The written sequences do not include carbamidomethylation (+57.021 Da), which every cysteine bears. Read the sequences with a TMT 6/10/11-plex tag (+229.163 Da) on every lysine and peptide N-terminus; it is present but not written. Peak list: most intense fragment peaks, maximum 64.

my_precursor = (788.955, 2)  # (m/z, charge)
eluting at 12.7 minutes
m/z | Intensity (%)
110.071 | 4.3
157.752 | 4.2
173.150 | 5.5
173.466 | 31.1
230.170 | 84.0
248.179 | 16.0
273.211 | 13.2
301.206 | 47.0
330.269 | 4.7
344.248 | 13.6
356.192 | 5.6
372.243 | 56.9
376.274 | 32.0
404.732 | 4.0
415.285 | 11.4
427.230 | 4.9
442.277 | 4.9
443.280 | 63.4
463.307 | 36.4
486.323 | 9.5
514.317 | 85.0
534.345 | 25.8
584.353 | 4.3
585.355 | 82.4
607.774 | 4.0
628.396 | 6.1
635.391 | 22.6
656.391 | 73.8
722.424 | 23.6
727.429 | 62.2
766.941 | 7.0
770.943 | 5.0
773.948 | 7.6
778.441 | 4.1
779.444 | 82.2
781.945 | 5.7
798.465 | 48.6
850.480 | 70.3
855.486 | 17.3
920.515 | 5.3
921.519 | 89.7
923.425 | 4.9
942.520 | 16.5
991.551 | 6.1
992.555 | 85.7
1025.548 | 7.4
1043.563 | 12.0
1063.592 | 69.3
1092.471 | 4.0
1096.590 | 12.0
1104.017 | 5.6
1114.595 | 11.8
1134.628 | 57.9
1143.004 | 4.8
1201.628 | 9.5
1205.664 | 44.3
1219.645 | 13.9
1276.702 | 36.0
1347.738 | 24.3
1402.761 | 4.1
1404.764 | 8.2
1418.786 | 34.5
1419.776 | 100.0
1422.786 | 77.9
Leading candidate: AAAAAAAAGSTASK 99%
Modified residues: only the fixed ones
Bonds covered: 13 of 13
Species: Chaetomium thermophilum
Observed mass: 1575.895 Da
Fragment ions: 230.170 -> cleaved tag, 273.211 -> a1, 301.206 -> b1, 344.248 -> a2, 372.243 -> b2, 376.274 -> y1, 415.285 -> a3, 443.280 -> b3, 463.307 -> y2, 486.323 -> a4, 514.317 -> b4, 534.345 -> y3, 585.355 -> b5, 628.396 -> a6, 635.391 -> y4, 656.391 -> b6, 722.424 -> y5, 727.429 -> b7, 779.444 -> y6, 798.465 -> b8, 850.480 -> y7, 855.486 -> b9, 921.519 -> y8, 942.520 -> b10, 992.555 -> y9, 1025.548 -> b11-H2O, 1043.563 -> b11, 1063.592 -> y10, 1096.590 -> b12-H2O, 1114.595 -> b12, 1134.628 -> y11, 1201.628 -> b13, 1205.664 -> y12, 1276.702 -> y13

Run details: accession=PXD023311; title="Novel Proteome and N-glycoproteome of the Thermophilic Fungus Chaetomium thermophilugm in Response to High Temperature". Taxon: Thermochaetoides thermophila. Recorded for this sample: strain: CGMCC 3.17990; material: mycelium; medium: CCM medium; time: 3 days growth; temperature: 30, 50 and 55 °C mixed in one TMT set; fraction: 14. The proteins were cleaved with trypsin. Tandem mass spectra were obtained on Q Exactive Plus by means of HCD fragmentation.